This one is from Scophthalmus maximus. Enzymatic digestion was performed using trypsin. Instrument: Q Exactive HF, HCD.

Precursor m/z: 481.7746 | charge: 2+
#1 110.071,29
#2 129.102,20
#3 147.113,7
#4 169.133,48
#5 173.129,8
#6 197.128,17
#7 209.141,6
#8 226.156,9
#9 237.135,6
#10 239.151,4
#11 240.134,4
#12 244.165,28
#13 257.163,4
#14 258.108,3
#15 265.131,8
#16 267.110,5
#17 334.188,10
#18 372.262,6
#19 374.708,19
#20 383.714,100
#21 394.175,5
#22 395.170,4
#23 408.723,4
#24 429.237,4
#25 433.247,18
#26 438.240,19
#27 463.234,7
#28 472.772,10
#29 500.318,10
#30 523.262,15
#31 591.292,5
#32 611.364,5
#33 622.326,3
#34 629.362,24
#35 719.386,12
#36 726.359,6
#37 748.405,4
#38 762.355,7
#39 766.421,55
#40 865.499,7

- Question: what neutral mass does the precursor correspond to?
  Using (m/z − 1.00728) × 2, the mass is 961.535 Da.

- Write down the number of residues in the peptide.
  The peptide has 8 residues.

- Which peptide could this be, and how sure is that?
  PVHEQKPK (very high)

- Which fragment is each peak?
  Imm-H 110.071
y1-H2O 129.102
y1 147.113
a2 169.133
b2 197.128
VH-CO internal 209.141
y2-H2O 226.156
VH internal 237.135
y2 244.165
QK internal 257.163
EQ internal 258.108
HE internal 267.110
b3 334.188
y3 372.262
y6-H2O++ 374.708
y6++ 383.714
HEQ internal 395.170
b7++ 408.723
y7++ 433.247
b4 463.234
p-H2O++ 472.772
y4 500.318
HEQK internal 523.262
b5 591.292
y5 629.362
b6 719.386
y6-H2O 748.405
y6 766.421
y7 865.499